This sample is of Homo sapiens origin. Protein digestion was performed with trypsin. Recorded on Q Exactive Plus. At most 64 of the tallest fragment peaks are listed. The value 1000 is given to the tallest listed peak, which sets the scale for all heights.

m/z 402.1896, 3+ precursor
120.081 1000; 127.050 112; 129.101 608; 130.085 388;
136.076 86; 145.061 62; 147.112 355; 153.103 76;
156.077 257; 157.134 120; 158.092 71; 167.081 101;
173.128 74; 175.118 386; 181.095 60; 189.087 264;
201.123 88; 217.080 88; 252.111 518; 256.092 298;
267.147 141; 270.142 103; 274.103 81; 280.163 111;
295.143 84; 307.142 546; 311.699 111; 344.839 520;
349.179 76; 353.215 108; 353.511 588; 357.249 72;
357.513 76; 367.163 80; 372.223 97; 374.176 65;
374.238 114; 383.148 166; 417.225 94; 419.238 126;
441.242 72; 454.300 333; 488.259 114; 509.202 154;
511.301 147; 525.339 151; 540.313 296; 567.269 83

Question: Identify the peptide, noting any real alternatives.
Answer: GGHMIAVS[Phospho]PQK (prob. 0.99)

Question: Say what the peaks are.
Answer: 147.112 (y1), 372.223 (y3), 252.111 (b3), 383.148 (b4), 567.269 (b6), 129.101 (y1-H2O), 130.085 (y1-NH3), 441.242 (y4-H3PO4), 540.313 (y5-H3PO4)

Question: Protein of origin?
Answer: YEATS domain-containing protein 2 (YEATS2, Q9ULM3), residues 620 to 630.